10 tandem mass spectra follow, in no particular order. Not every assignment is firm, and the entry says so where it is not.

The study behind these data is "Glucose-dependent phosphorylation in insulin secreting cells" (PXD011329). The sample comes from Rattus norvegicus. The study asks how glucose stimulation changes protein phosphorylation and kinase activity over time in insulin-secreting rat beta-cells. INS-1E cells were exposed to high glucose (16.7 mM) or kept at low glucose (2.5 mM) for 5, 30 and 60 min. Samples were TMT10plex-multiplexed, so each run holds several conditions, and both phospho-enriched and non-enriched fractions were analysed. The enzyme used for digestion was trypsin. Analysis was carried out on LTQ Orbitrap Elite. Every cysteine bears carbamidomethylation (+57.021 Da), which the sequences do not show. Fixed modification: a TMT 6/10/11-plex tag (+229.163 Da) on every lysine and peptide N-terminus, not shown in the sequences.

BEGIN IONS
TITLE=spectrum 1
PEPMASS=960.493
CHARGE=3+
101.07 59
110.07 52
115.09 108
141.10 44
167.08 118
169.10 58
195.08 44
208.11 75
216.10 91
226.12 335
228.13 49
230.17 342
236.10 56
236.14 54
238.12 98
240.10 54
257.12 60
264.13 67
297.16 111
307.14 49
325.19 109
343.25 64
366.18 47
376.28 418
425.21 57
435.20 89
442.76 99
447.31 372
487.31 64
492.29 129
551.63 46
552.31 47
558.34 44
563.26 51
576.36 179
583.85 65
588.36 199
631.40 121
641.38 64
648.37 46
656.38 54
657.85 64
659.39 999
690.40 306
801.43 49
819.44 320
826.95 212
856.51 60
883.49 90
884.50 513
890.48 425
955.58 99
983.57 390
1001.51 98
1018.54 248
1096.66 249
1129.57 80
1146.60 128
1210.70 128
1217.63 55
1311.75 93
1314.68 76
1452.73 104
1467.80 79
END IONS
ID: LGSTAPQVLNTSS[Phospho]PAQQAENEAK
Certainty: more likely than not, 75%
Runners-up: LGSTAPQVLNTS[Phospho]SPAQQAENEAK - less likely, 20%
Protein match: NSFL1 cofactor p47 (Nsfl1c, O35987)
Identified fragments (best match): 101.07 [immonium Q], 141.10 [int. AP-CO], 169.10 [int. AP], 216.10 [int. NT], 226.12 [int. PQ], 228.13 [int. QV], 230.17 [tag ion], 257.12 [int. QQ], 297.16 [int. APQ], 325.19 [int. PQV], 343.25 [b1], 376.28 [y1], 425.21 [int. PAQQ], 447.31 [y2], 487.31 [b3], 552.31 [int. PQVLN], 558.34 [y3-H2O], 576.36 [y3], 588.36 [b4], 631.40 [a5], 641.38 [b5-H2O], 657.85 [y10++], 659.39 [b5], 690.40 [y4], 801.43 [y5-H2O], 819.44 [y5], 856.51 [a7], 884.50 [b7], 890.48 [y6], 955.58 [a8], 983.57 [b8], 1001.51 [y7-NH3], 1018.54 [y7], 1096.66 [b9], 1129.57 [y8-NH3], 1146.60 [y8], 1210.70 [b10], 1217.63 [y9], 1311.75 [b11], 1314.68 [y10], 1467.80 [b13-H3PO4]

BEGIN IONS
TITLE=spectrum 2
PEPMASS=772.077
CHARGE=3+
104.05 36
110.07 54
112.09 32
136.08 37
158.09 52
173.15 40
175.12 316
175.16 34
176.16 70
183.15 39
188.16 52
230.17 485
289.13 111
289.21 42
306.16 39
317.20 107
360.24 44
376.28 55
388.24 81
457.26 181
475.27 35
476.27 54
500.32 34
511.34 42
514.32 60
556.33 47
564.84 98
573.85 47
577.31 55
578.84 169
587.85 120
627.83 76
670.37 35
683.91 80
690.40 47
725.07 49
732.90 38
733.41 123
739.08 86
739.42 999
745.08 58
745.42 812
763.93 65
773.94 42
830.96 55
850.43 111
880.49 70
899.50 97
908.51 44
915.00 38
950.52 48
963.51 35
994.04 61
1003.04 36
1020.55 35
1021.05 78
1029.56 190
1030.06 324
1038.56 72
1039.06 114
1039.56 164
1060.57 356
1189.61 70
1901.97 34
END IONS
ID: SAS[Phospho]VNKEPICLTGIMR
Certainty: almost certain, 99%
Theoretical neutral mass: 2313.1992 Da; Matched intensity: 58%; Bonds covered: 14 of 15
Identified fragments: 104.05 [immonium M], 112.09 [immonium R-NH3], 158.09 [y1-NH3], 175.12 [y1], 230.17 [tag ion], 289.13 [y2-NH3], 289.21 [a1], 306.16 [y2], 317.20 [b1], 360.24 [a2], 388.24 [b2], 457.26 [b3-H3PO4], 476.27 [y4], 514.32 [b6-H3PO4++], 556.33 [b4-H3PO4], 577.31 [y5], 578.84 [b7-H3PO4++], 627.83 [b7++], 670.37 [b5-H3PO4], 683.91 [b9-H3PO4++], 690.40 [y6], 732.90 [b9++], 739.42 [precursor-H3PO4+++], 763.93 [b10-H3PO4++], 773.94 [y11++], 830.96 [y12++], 850.43 [y7], 880.49 [y13++], 899.50 [b13-H3PO4++], 915.00 [y14-H3PO4++], 950.52 [y15-H3PO4++], 963.51 [y8], 1060.57 [y9], 1189.61 [y10]

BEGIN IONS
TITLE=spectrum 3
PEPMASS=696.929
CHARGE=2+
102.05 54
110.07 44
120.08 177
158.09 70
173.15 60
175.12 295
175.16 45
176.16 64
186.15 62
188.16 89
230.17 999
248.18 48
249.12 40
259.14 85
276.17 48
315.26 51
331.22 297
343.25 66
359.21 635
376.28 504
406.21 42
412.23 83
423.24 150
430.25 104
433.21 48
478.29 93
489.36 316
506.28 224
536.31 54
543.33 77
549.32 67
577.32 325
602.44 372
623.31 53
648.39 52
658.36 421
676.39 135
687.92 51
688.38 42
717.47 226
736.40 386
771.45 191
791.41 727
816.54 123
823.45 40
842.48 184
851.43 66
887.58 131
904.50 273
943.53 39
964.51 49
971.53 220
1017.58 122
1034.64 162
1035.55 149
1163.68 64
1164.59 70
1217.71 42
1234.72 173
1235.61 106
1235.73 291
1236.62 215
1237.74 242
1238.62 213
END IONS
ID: EFAVDIIK
Certainty: almost certain, 99%
Theoretical neutral mass: 1391.8430 Da; Matched intensity: 56%; Bonds covered: 7 of 7; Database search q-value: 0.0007; Protein match: inorganic diphosphatase (Ppa1, Q499R7)
Identified fragments: 102.05 [immonium E], 120.08 [immonium F], 230.17 [tag ion], 331.22 [a1], 359.21 [b1], 376.28 [y1], 433.21 [int. FAVD], 478.29 [a2], 489.36 [y2], 506.28 [b2], 549.32 [a3], 577.32 [b3], 602.44 [y3], 648.39 [a4], 676.39 [b4], 687.92 [precursor-H2O++], 717.47 [y4], 791.41 [b5], 816.54 [y5], 887.58 [y6], 904.50 [b6], 1017.58 [b7], 1034.64 [y7]

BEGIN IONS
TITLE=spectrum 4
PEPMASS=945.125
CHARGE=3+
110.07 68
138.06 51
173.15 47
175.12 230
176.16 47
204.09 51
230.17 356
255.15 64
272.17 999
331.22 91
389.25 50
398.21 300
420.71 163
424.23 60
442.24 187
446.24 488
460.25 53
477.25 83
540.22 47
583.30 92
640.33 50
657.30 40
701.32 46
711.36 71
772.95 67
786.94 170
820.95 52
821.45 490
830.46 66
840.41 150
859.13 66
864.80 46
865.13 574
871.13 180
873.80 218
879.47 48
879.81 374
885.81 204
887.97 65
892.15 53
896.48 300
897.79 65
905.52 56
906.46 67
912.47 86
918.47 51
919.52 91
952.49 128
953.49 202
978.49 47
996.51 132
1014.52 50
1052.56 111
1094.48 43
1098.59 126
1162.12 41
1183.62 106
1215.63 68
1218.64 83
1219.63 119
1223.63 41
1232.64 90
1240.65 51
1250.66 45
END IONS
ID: TDHGAEIVYKS[Phospho]PVVSGDTS[Phospho]PR
Certainty: highly likely, 95%
Theoretical neutral mass: 2832.3502 Da; Matched intensity: 54%; Bonds covered: 14 of 20
Identified fragments: 110.07 [immonium H], 175.12 [y1], 230.17 [tag ion], 255.15 [y2-NH3], 272.17 [y2], 331.22 [b1], 420.71 [b6++], 442.24 [y4-H3PO4], 446.24 [b2], 477.25 [b7++], 540.22 [y4], 583.30 [b3], 640.33 [b4], 701.32 [y7-H3PO4], 711.36 [b5], 786.94 [b10++], 821.45 [b11-H3PO4++], 840.41 [b6], 912.47 [precursor-H3PO4+++], 919.52 [b13-H3PO4++], 953.49 [b7], 996.51 [y10-H3PO4], 1052.56 [b8], 1094.48 [y10], 1098.59 [b17-H3PO4++], 1215.63 [b9]

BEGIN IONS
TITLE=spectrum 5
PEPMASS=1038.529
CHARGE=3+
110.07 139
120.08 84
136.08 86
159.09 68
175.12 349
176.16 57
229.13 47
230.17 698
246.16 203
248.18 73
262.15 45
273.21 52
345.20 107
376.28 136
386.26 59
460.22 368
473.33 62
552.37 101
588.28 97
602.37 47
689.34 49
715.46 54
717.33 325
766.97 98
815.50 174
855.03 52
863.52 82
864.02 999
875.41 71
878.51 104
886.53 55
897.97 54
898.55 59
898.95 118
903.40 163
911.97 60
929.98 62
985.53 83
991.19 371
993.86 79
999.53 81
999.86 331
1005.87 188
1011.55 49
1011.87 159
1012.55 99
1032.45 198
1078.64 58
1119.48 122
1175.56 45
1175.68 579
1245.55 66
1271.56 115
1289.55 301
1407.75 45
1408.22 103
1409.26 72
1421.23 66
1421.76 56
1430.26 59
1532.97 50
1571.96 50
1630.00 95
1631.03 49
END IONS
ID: DDQEWESTS[Phospho]PPKPTVYISGVIAR
Certainty: highly likely, 95%
Theoretical neutral mass: 3112.5524 Da; Matched intensity: 63%; Bonds covered: 15 of 22; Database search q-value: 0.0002; Protein match: Death-associated protein 1 (Dap, Q9QX67)
Identified fragments: 136.08 [immonium Y], 159.09 [immonium W], 175.12 [y1], 229.13 [y2-NH3], 230.17 [tag ion], 246.16 [y2], 345.20 [b1], 460.22 [b2], 552.37 [int. PPK], 588.28 [b3], 602.37 [y6], 717.33 [b4], 766.97 [y12++], 815.50 [y13++], 864.02 [y14++], 875.41 [a5], 878.51 [y8], 903.40 [b5], 1005.87 [precursor-H3PO4+++], 1032.45 [b6], 1119.48 [b7], 1175.68 [y11], 1289.55 [b9-H3PO4], 1421.23 [b22-H3PO4++], 1630.00 [y13]

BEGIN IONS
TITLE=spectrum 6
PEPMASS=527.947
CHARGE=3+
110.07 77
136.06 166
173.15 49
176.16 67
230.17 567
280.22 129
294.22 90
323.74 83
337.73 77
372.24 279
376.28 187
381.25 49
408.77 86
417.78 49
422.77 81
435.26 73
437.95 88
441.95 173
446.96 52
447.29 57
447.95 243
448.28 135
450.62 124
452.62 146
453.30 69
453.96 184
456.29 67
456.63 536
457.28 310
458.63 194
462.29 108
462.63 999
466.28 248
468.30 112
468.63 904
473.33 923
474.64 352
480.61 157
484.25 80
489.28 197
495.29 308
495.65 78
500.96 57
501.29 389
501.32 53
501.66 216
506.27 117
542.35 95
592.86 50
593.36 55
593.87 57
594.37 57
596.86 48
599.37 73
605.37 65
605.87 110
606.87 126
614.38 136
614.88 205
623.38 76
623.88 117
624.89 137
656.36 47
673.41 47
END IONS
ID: KSS[Phospho]TS[Phospho]PK
Certainty: more likely than not, 80%
Runners-up: KSST[Phospho]S[Phospho]PK - less likely, 15%
Protein match: Thyroid hormone receptor-associated protein 3 (Thrap3, Q5M7V8)
Identified fragments (best match): 230.17 [tag ion], 294.22 [b1++], 337.73 [b2++], 372.24 [b3-H3PO4++], 376.28 [y1], 422.77 [b4-H3PO4++], 473.33 [y2], 495.29 [precursor-H3PO4+++], 506.27 [b5-H3PO4++], 542.35 [y3-H3PO4]

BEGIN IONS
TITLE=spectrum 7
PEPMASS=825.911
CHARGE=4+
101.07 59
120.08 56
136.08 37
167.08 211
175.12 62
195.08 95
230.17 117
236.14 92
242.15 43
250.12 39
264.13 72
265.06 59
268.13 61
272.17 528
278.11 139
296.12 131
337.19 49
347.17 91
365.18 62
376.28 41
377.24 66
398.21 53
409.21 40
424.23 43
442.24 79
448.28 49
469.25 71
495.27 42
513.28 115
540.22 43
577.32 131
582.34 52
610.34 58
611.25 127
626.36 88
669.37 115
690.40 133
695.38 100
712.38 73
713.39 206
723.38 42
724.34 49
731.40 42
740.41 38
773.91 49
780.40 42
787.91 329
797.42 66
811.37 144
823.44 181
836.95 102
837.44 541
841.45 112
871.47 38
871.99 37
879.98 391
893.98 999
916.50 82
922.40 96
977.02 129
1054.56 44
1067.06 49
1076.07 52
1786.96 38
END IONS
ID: FAELPEFRPEEVLPS[Phospho]PTLQSLATS[Phospho]PR
Certainty: highly likely, 95%
Theoretical neutral mass: 3299.6083 Da; Matched intensity: 62%; Bonds covered: 16 of 25; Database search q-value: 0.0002; Protein match: Protein capicua homolog (Cic, A0A8I6APH0)
Identified fragments: 101.07 [immonium Q], 120.08 [immonium F], 175.12 [y1], 230.17 [tag ion], 242.15 [int. LQ], 265.06 [int. PS[Phospho]], 272.17 [y2], 377.24 [b1], 442.24 [y4-H3PO4], 448.28 [b2], 513.28 [y5-H3PO4], 540.22 [y4], 577.32 [b3], 610.34 [b8++], 611.25 [y5], 626.36 [y6-H3PO4], 690.40 [b4], 713.39 [y7-H3PO4], 723.38 [b10++], 724.34 [y6], 787.91 [b11++], 811.37 [y7], 837.44 [b12++], 841.45 [y8-H3PO4], 893.98 [b13++], 916.50 [b6], 922.40 [y8-NH3], 977.02 [b15-H3PO4++], 1076.07 [b17-H3PO4++], 1786.96 [b13]

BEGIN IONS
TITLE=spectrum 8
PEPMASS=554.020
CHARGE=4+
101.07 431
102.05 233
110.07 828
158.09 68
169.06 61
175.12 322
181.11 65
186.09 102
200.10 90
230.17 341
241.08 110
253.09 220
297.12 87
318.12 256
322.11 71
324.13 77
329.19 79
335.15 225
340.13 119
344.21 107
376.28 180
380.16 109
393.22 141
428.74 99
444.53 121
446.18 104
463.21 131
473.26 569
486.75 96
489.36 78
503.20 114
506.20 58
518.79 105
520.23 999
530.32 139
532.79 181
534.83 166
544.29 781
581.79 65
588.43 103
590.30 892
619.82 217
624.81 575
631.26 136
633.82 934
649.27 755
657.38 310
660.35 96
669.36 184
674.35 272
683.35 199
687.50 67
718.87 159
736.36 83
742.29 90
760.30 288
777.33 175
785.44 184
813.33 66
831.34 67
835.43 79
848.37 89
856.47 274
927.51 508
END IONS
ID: NEAIQAAHDSVAQEGQCR
Certainty: almost certain, 99%
Theoretical neutral mass: 2212.0494 Da; Matched intensity: 83%; Bonds covered: 17 of 17; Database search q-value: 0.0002; Protein match: Ubiquitin carboxyl-terminal hydrolase isozyme L1 (Uchl1, Q00981)
Identified fragments: 101.07 [immonium Q], 102.05 [immonium E], 110.07 [immonium H], 158.09 [y1-NH3], 175.12 [y1], 186.09 [int. GQ], 200.10 [int. QA], 230.17 [tag ion], 253.09 [int. HD], 318.12 [y2-NH3], 322.11 [int. HDS-H2O], 324.13 [int. AHD], 335.15 [y2], 340.13 [int. HDS], 344.21 [b1], 380.16 [y6-H2O++], 446.18 [y3-NH3], 463.21 [y3], 473.26 [b2], 503.20 [y4-NH3], 520.23 [y4], 532.79 [b8++], 544.29 [b3], 581.79 [b9-NH3++], 590.30 [b9++], 624.81 [b10-H2O++], 631.26 [y5-H2O], 633.82 [b10++], 649.27 [y5], 657.38 [b4], 674.35 [b11-H2O++], 683.35 [b11++], 718.87 [b12++], 760.30 [y6-NH3], 777.33 [y6], 785.44 [b5], 831.34 [y7-NH3], 848.37 [y7], 856.47 [b6], 927.51 [b7]

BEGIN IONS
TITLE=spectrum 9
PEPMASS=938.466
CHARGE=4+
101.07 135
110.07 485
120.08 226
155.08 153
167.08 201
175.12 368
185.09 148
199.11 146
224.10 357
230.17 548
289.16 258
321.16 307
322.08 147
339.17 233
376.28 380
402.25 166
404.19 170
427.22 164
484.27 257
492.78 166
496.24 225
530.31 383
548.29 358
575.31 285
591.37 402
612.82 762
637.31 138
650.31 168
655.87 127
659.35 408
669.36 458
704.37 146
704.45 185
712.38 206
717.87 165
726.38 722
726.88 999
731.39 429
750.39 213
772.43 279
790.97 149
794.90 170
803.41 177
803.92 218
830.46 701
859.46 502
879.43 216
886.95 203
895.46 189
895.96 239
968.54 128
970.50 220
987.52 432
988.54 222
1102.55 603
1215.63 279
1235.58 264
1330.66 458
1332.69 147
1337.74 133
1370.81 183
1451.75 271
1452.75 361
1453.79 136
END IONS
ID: VMNGVVHQELNPGPSPGS[Phospho]PTLDIDQSIEQLNR
Certainty: about even, 45%
Runners-up: VMNGVVHQELNPGPS[Phospho]PGSPTLDIDQSIEQLNR - about even, 40%
Identified fragments (best match): 101.07 [immonium Q], 110.07 [immonium H], 175.12 [y1], 230.17 [tag ion], 289.16 [y2], 322.08 [int. PGS[Phospho]], 339.17 [int. PGPS], 402.25 [y3], 427.22 [int. PTLD], 530.31 [y4], 659.35 [y5], 772.43 [y6], 859.46 [y7], 970.50 [y8-NH3], 987.52 [y8], 1102.55 [y9], 1215.63 [y10], 1330.66 [y11]

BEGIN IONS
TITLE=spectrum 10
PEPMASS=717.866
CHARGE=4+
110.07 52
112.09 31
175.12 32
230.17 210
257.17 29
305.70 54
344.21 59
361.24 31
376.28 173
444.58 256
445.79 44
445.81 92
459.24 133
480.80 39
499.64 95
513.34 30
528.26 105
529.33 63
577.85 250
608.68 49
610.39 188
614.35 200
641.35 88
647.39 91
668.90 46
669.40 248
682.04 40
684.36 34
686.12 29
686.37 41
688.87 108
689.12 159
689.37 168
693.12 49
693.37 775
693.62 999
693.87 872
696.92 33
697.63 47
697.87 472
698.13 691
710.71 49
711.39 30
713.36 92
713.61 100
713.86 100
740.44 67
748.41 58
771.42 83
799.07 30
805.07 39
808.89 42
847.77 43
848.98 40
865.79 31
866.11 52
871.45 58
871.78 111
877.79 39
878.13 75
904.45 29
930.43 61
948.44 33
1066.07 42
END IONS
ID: NDS[Phospho]LSSDQSESVRPPPPRPHK
Certainty: more likely than not, 65%
Runners-up: NDSLSSDQS[Phospho]ESVRPPPPRPHK - less likely, 10%; NDSLSSDQSES[Phospho]VRPPPPRPHK - less likely, 10%; NDSLS[Phospho]SDQSESVRPPPPRPHK - less likely, 5%
Protein match: Regulating synaptic membrane exocytosis protein 2 (Rims2, Q9JIS1)
Identified fragments (best match): 110.07 [immonium H], 112.09 [immonium R-NH3], 230.17 [tag ion], 257.17 [y2++], 305.70 [y3++], 344.21 [b1], 376.28 [y1], 459.24 [b2], 480.80 [y6++], 499.64 [y11+++], 513.34 [y2], 528.26 [b3-H3PO4], 529.33 [y7++], 577.85 [y8++], 610.39 [y3], 614.35 [y14+++], 641.35 [b4-H3PO4], 647.39 [y9-NH3++], 693.37 [precursor-H3PO4++++], 693.62 [precursor-H3PO4++++ iso1], 693.87 [precursor-H3PO4++++ iso2], 696.92 [y10-NH3++], 710.71 [y17+++], 713.36 [precursor-H2O++++], 713.61 [precursor-NH3++++], 713.86 [precursor-NH3++++ iso1], 740.44 [y11-NH3++], 748.41 [y18+++], 808.89 [b13-H3PO4++], 930.43 [b7-H3PO4]